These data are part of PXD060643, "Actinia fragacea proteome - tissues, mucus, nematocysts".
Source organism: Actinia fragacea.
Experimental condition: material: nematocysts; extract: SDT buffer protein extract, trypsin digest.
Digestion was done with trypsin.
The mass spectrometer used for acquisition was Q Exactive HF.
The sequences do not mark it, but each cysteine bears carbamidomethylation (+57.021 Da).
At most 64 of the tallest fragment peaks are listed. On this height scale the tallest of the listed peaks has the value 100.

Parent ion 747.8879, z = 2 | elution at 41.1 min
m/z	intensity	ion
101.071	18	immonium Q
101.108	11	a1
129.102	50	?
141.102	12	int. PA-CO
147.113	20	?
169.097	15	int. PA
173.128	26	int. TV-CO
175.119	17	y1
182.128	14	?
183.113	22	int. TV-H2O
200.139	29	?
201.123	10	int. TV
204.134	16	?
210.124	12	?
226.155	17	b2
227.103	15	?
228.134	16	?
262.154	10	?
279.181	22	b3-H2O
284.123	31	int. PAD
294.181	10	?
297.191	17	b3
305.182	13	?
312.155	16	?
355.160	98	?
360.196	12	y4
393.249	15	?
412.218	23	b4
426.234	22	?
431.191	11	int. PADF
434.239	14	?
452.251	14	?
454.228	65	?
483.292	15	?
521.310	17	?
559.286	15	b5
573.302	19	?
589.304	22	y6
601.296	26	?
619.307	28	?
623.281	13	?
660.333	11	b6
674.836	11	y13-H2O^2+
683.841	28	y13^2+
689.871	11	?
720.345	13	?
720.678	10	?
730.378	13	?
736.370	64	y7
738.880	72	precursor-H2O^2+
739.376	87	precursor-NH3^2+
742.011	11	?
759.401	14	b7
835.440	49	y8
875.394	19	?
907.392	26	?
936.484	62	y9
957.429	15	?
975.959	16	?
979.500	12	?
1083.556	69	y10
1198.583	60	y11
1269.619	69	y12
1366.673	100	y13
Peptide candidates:
- KPADFTVFTQGAGR (very strong)
Modifications: none | Formula: C67H103N19O20 | Monoisotopic mass: 1493.7627 Da | Precursor mass error: -1.0 ppm | Bond coverage: 10 of 13 | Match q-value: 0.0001 | Observed mass: 1493.761 Da